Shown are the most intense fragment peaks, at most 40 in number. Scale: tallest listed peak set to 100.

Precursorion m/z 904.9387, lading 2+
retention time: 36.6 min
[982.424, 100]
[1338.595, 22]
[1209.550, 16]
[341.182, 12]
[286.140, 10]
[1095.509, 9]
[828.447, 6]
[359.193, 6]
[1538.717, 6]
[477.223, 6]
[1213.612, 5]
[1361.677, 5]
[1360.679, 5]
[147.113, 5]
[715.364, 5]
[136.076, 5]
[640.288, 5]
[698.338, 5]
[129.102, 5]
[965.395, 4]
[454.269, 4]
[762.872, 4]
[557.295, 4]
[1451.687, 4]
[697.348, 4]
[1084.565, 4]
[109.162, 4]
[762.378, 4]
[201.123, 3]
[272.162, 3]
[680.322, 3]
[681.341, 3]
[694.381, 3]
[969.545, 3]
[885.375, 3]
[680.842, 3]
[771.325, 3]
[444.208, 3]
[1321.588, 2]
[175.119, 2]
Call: ADVYFEDFKFSEAIK - 90%
Modifications: none
Share of listed intensity explained: 19%
Bond coverage: 7 of 14
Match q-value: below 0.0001
From protein: OmpA/MotB domain protein (Celly_3258, F0RF59)
Measured neutral mass: 1807.863 Da
Assignments: 147.113 y1, 694.381 y6, 969.545 y8, 1084.565 y9, 1213.612 y10, 1360.679 y11, 680.842 y11^2, 762.378 y12^2, 286.140 b3, 129.102 y1-H2O, 136.076 Imm-Y, 681.341 y11^2 isotope, 1361.677 y11 isotope

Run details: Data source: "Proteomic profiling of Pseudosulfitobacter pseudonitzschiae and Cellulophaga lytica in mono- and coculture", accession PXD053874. Species in the dataset: Cellulophaga lytica and Pseudosulfitobacter pseudonitzschiae. Sample details: material: cells from agar colonies; medium: RMAR agar (1.2% agar). Proteins were proteolysed with trypsin. Fragmentation was carried out by HCD, with Orbitrap Exploris 480 as the instrument.